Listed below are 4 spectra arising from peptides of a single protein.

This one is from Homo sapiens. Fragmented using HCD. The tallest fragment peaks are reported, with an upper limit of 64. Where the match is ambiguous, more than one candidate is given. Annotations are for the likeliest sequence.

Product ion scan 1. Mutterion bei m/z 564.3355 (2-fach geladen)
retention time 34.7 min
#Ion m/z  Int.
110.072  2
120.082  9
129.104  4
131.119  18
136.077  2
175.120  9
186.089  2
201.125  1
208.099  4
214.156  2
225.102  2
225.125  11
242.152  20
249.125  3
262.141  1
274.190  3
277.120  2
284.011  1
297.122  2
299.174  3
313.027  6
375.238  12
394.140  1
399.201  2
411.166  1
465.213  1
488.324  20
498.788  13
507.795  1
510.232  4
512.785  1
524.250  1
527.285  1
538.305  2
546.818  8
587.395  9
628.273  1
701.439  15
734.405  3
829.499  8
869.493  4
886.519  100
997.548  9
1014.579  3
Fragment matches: 175.120 = y1+ +R, 274.190 = y2+ +V, 375.238 = y3+ +T, 488.324 = y4+ +L, 587.395 = y5+ +V, 701.439 = y6+ +N, 829.499 = y7+ +Q, 886.519 = y8+ +G, 1014.579 = y9+ +Q, 507.795 = y9++, 242.152 = b2+ +LQ, 299.174 = b3+ +G, 869.493 = y8-NH3+, 997.548 = y9-NH3+, 498.788 = y9-H2O++, 225.125 = b2-NH3+, 524.250 = b5-NH3+, 214.156 = a2+, 186.089 = int(QG), 201.125 = int(TV), 399.201 = int(GQNV)
Call: LQGQNVLTVR
Conf.: near certain

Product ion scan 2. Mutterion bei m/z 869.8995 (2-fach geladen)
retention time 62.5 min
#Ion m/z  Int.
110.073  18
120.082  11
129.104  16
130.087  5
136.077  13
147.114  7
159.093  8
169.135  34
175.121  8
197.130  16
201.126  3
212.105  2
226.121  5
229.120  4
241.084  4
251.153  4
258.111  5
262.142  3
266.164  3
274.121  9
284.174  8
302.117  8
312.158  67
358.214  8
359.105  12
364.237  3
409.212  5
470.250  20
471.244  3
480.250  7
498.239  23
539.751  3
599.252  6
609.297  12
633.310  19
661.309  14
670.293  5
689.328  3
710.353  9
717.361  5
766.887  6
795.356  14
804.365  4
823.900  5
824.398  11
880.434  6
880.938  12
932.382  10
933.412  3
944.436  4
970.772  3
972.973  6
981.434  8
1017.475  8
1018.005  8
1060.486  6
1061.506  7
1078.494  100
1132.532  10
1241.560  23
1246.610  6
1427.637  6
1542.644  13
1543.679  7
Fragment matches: 147.114 = y1+ +K, 262.142 = y2+ +D, 409.212 = y3+ +F, 480.250 = y4+ +A, 609.297 = y5+ +E, 795.356 = y7+ +GQ(deam), 981.434 = y8+ +W, 1078.494 = y9+ +P, 539.751 = y9++, 1241.560 = y10+ +Y, 1427.637 = y11+ +W, 197.130 = b2+ +PV, 312.158 = b3+ +D, 498.239 = b4+ +W, 661.309 = b5+ +Y, 944.436 = b7+ +PW, 129.104 = y1-H2O+, 130.087 = y1-NH3+, 1060.486 = y9-H2O+, 169.135 = a2+, 633.310 = a5+, 274.121 = int(DW-CO), 302.117 = int(DW), 599.252 = int(PWGQ(deam)E), 670.293 = int(PWGQ(deam)EA), 120.082 = immonium F, 136.077 = immonium Y, 159.093 = immonium W
Call: PVDWYPWGQ(deam)EAFDK
Conf.: near certain

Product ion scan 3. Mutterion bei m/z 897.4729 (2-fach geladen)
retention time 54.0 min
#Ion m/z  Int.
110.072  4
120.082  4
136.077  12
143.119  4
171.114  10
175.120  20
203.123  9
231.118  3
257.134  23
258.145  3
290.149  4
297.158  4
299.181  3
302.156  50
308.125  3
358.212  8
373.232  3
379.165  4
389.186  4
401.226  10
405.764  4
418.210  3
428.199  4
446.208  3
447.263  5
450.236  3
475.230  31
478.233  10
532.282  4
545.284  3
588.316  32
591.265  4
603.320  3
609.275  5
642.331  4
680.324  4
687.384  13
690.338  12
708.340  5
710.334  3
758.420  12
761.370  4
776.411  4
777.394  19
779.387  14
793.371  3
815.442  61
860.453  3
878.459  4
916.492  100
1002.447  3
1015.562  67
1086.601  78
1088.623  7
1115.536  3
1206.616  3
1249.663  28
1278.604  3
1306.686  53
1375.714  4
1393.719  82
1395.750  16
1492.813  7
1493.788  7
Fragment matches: 175.120 = y1+ +R, 290.149 = y2+ +D, 418.210 = y3+ +Q, 475.230 = y4+ +G, 588.316 = y5+ +L, 687.384 = y6+ +V, 758.420 = y7+ +A, 815.442 = y8+ +G, 916.492 = y9+ +T, 1015.562 = y10+ +V, 1086.601 = y11+ +A, 1249.663 = y12+ +Y, 1306.686 = y13+ +G, 1393.719 = y14+ +S, 171.114 = b2+ +GL, 302.156 = b3+ +M, 401.226 = b4+ +V, 545.284 = b6+ +SG, 708.340 = b7+ +Y, 779.387 = b8+ +A, 878.459 = b9+ +V, 450.236 = y9-NH3++, 1375.714 = y14-H2O+, 860.453 = y17-NH3++, 690.338 = b7-H2O+, 761.370 = b8-H2O+, 143.119 = a2+, 373.232 = a4+, 203.123 = int(MV-CO), 231.118 = int(MV), 258.145 = int(VTG), 308.125 = int(SGY), 379.165 = int(SGYA), 136.077 = immonium Y
Call: GLMVSGYAVTGAVLGQDR
Conf.: near certain

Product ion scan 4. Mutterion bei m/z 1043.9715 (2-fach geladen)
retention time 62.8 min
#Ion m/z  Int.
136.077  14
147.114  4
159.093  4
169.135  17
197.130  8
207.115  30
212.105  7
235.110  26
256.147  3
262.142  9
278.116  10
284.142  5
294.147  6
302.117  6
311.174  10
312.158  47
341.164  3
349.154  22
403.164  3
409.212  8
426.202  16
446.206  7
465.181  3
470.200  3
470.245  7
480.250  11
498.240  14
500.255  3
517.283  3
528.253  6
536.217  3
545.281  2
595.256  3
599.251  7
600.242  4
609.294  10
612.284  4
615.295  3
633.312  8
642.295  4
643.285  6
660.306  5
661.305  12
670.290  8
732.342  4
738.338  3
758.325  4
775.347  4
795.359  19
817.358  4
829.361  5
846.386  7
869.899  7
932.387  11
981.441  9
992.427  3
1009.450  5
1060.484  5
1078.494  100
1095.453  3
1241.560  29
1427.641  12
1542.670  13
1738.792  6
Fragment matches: 147.114 = y1+ +K, 262.142 = y2+ +D, 409.212 = y3+ +F, 480.250 = y4+ +A, 609.294 = y5+ +E, 738.338 = y6+ +Q(deam), 795.359 = y7+ +G, 981.441 = y8+ +W, 1078.494 = y9+ +P, 1241.560 = y10+ +Y, 1427.641 = y11+ +W, 1542.670 = y12+ +D, 1738.792 = y14+ +PV, 869.899 = y14++, 235.110 = b2+ +AY, 349.154 = b3+ +N, 446.206 = b4+ +P, 545.281 = b5+ +V, 660.306 = b6+ +D, 846.386 = b7+ +W, 1009.450 = b8+ +Y, 1060.484 = y9-H2O+, 612.284 = y10-H2O++, 528.253 = b5-NH3+, 642.295 = b6-H2O+, 643.285 = b6-NH3+, 829.361 = b7-NH3+, 992.427 = b8-NH3+, 207.115 = a2+, 517.283 = a5+, 169.135 = int(PV-CO), 197.130 = int(PV), 212.105 = int(NP), 256.147 = int(PW-CO), 278.116 = int(YN), 284.142 = int(PW), 302.117 = int(DW), 311.174 = int(NPV), 312.158 = int(PVD), 341.164 = int(PWG), 426.202 = int(NPVD), 465.181 = int(DWY), 498.240 = int(PVDW), 599.251 = int(PWGQ(deam)E), 661.305 = int(PVDWY), 670.290 = int(PWGQ(deam)EA), 136.077 = immonium Y, 159.093 = immonium W
Call: AYNPVDWYPWGQ(deam)EAFDK
Conf.: near certain

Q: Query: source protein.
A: Spermatogenesis-associated protein 20 (SPATA20, Q8TB22).

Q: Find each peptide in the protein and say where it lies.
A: AYNPVDWYPWGQEAFDK (77-93), PVDWYPWGQEAFDK (80-93), LQGQNVLTVR (451-460), GLMVSGYAVTGAVLGQDR (510-527).

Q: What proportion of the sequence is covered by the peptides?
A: In residues: 45 of 786, or 6%.